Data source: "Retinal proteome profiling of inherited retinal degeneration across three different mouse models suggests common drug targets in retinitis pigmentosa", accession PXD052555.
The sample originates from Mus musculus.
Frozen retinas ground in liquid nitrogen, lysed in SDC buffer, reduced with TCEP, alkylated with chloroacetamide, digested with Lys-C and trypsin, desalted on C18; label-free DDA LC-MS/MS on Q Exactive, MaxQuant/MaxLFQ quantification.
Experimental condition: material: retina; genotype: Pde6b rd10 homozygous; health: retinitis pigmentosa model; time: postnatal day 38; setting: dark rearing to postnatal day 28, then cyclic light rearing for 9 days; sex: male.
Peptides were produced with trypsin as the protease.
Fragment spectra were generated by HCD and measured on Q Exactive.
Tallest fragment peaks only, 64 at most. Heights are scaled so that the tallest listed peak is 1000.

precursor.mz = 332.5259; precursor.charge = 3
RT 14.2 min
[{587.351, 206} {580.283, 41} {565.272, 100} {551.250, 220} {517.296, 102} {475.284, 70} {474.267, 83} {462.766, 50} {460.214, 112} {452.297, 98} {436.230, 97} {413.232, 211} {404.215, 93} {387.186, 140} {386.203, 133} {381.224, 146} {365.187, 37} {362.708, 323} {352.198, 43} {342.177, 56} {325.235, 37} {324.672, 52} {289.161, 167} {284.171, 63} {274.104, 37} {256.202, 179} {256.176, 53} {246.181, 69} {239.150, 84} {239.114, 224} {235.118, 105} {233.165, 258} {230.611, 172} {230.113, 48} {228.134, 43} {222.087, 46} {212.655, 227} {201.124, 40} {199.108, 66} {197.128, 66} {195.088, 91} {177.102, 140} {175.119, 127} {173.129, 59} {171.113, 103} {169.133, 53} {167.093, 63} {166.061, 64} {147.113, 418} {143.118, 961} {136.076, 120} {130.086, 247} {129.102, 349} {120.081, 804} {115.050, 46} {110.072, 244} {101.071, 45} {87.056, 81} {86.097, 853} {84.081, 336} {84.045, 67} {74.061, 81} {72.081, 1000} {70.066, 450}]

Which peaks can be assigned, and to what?
y1 147.113; y1²⁺ 74.061; y2 246.181; y4 474.267; y5 587.351; y6²⁺ 362.708; y7²⁺ 413.232; y8²⁺ 462.766; b2 171.113; y1-H2O 129.102; y1-NH3 130.086; a2 143.118; internal VT-CO 173.129; internal VT 201.124; internal LN 228.134; internal TH 239.114; internal LNN 342.177; internal THL 352.198; imm V 72.081; imm K-NH3 84.081; imm L/I 86.097; imm N 87.056; imm H 110.072

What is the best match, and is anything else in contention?
AVTHLNNVK
Confidence in the match: confident, 99%

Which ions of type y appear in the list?
y1, y2, y4, y5, y6, y7 and y8.

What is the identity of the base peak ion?
It is imm V at m/z 72.081: the immonium ion of valine.